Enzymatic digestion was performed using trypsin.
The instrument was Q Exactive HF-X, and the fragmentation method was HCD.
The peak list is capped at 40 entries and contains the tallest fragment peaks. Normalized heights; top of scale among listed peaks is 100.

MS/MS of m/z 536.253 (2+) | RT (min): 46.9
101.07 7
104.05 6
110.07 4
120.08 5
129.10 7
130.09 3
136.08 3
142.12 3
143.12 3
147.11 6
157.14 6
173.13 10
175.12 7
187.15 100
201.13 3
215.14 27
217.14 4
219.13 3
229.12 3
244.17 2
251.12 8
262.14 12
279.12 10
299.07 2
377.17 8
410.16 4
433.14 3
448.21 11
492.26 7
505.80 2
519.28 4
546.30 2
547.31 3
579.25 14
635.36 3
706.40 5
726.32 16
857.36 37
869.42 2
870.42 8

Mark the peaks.
147.11  y1 +K
262.14  y2 +D
377.17  y3 +D
448.21  y4 +A
579.25  y5 +M
726.32  y6 +F
857.36  y7 +M
215.14  b2 +TI
129.10  y1-H2O
130.09  y1-NH3
187.15  a2
251.12  int(MF-CO)
279.12  int(MF)
410.16  int(MFM)
433.14  int(MADD)
104.05  Imm-M
120.08  Imm-F

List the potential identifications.
TIMFMADDK
Certainty: almost certain
Also possible: none

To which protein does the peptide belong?
Proline--tRNA ligase (proS, A0AB35G0Z0, Leuconostoc gelidum), residues 280 to 288.

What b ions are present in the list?
b2.

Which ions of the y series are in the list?
y1, y2, y3, y4, y5, y6 and y7.